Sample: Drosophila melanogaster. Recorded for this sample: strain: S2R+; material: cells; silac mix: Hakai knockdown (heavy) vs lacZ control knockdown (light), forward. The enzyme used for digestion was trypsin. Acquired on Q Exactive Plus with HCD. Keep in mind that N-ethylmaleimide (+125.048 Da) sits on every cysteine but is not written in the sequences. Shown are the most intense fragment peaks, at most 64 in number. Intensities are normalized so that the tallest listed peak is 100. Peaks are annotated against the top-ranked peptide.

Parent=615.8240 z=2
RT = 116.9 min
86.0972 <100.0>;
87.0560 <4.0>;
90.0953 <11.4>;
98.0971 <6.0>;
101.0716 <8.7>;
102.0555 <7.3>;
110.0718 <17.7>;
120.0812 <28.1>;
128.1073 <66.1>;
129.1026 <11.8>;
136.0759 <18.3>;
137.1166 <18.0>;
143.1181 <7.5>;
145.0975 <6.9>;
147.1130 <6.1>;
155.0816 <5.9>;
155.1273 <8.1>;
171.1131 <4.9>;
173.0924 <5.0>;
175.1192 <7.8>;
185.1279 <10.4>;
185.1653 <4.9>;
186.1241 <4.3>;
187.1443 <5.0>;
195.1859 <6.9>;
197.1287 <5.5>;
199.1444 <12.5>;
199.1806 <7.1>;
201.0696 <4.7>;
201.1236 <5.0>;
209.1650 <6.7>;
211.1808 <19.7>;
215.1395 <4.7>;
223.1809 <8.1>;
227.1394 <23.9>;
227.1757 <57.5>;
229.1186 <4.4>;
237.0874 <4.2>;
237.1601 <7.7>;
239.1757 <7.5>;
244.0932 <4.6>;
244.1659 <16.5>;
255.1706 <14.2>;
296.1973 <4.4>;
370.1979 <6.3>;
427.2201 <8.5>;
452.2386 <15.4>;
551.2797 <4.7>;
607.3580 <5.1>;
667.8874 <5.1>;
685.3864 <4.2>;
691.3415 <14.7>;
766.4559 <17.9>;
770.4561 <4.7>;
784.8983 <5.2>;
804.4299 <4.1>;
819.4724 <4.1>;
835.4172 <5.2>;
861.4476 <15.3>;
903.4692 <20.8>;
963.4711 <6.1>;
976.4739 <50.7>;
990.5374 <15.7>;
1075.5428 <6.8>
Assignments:
147.1130: y1
244.1659: y2
691.3415: y6
804.4299: y7
861.4476: y8
976.4739: y9
1075.5428: y10
255.1706: b2
370.1979: b3
427.2201: b4
129.1026: y1-H2O
227.1394: y2-NH3
237.1601: b2-H2O
128.1073: a1
227.1757: a2
143.1181: int GL-CO
171.1131: int GL
86.0972: imm L/I
87.0560: imm N
102.0555: imm E
120.0812: imm F
Possible identities:
1) (ac)-LVDGLGNFEPK - 80%
Measured neutral mass: 1229.633 Da